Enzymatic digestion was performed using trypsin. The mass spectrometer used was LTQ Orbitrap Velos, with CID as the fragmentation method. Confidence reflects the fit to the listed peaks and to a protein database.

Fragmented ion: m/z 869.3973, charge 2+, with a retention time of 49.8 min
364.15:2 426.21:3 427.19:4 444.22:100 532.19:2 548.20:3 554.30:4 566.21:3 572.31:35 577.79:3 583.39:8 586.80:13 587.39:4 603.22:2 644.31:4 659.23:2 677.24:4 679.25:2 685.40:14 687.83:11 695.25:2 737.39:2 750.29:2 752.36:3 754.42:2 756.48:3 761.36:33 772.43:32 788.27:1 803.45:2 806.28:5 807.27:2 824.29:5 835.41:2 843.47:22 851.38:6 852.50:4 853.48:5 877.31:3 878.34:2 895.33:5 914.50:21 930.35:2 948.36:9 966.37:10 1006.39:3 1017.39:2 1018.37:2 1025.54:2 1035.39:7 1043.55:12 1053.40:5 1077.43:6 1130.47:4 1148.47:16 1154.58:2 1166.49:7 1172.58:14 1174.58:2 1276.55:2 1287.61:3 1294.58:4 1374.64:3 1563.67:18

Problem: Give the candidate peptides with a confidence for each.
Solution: SEFSDEEAASLKPGDR
Confidence: very high

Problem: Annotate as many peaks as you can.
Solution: 364.15 b(3), 426.21 y(4)-H2O, 427.19 y(4)-NH3, 444.22 y(4), 548.20 b(5)-H2O, 554.30 y(5)-H2O, 566.21 b(5), 572.31 y(5), 577.79 y(11)-H2O(2+), 586.80 y(11)(2+), 644.31 y(12)(2+), 677.24 b(6)-H2O, 685.40 y(6), 687.83 y(13)(2+), 695.25 b(6), 752.36 y(14)-H2O(2+), 754.42 y(7)-H2O, 761.36 y(14)(2+), 772.43 y(7), 806.28 b(7)-H2O, 824.29 b(7), 843.47 y(8), 877.31 b(8)-H2O, 895.33 b(8), 914.50 y(9), 948.36 b(9)-H2O, 966.37 b(9), 1025.54 y(10)-H2O, 1035.39 b(10)-H2O, 1043.55 y(10), 1053.40 b(10), 1148.47 b(11)-H2O, 1154.58 y(11)-H2O, 1166.49 b(11), 1172.58 y(11), 1287.61 y(12), 1294.58 b(12), 1374.64 y(13), 1563.67 b(15)

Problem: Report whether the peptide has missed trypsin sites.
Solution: It has none.

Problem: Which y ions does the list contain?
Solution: y4, y5, y6, y7, y8, y9, y10, y11, y12, y13 and y14.

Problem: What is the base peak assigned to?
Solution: Identity of m/z 444.22: y(4) - the last 4 residues (PGDR), charge 1+.

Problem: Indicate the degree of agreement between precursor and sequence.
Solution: The error is -3.0 ppm, given a calculated m/z of 869.3999.